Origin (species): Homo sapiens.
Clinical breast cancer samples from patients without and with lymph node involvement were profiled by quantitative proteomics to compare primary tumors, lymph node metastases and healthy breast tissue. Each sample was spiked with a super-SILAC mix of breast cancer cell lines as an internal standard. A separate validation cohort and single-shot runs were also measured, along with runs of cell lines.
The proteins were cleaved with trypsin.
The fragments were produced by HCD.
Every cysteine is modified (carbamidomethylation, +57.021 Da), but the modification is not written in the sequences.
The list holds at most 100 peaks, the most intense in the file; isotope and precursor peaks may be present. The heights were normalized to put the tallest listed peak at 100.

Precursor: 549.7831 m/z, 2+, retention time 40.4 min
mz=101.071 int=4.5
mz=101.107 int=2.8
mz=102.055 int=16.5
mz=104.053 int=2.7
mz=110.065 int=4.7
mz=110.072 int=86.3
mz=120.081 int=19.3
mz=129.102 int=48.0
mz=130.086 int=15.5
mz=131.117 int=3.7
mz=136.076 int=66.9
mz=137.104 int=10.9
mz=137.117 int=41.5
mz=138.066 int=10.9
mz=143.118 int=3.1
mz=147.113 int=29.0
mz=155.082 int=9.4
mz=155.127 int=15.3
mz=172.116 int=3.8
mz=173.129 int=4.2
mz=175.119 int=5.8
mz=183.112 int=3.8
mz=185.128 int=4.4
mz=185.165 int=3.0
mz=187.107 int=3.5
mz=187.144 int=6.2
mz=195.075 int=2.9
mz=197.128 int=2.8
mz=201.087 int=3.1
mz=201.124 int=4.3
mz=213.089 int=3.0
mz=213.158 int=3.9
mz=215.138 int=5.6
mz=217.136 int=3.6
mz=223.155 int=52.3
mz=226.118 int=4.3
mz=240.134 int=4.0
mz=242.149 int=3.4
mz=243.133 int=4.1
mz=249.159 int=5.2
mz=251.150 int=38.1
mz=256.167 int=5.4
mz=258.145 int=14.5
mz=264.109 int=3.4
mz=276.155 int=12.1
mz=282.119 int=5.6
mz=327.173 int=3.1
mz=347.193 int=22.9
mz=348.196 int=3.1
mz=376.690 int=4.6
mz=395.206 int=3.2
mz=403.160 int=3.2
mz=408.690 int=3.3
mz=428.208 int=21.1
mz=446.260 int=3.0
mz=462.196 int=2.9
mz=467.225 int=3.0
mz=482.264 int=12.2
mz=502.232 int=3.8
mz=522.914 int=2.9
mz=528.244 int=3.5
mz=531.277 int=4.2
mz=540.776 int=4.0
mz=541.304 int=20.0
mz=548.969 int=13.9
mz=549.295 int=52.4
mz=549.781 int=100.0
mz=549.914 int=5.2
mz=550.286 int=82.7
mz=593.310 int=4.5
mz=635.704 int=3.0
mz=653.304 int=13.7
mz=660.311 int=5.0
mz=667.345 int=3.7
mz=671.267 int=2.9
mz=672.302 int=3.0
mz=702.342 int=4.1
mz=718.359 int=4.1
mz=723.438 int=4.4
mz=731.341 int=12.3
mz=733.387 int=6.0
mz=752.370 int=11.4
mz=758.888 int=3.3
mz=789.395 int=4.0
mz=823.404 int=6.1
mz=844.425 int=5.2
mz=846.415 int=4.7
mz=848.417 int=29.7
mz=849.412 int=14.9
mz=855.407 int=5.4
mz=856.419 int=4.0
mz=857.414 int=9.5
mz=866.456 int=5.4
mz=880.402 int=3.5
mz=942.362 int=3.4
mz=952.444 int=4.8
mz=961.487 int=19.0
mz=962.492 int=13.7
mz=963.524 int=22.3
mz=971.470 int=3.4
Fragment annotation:
549.781  parent++
110.072  Imm-H
550.286  parent++ iso1
223.155  a2+
129.102  y1-H2O+
251.150  b2+
848.417  y7+
147.113  y1+
347.193  y3+
961.487  y8+
102.055  Imm-E
130.086  y1-NH3+
258.145  y2-H2O+
962.492  y8+ iso1
653.304  b5+
276.155  y2+
752.370  b6+
823.404  b7+
733.387  y6+
952.444  b8+
376.690  b6++
540.776  parent-H2O++
502.232  N(+0.98)TWV internal
403.160  N(+0.98)TW internal
348.196  y3+ iso1
446.260  y4+
467.225  b4+
101.107  Imm-K
Peptide call: HIN(+0.98)TWVAEK [0.99]
Mods: deamidation on N3
Formula: C50H75N13O15
Error: +1.0 ppm
Share of listed intensity explained: 53%
From protein: Serpin B6 (SERPINB6, P35237)
Neutral mass: 1097.552 Da
Order not shown by the fragments: none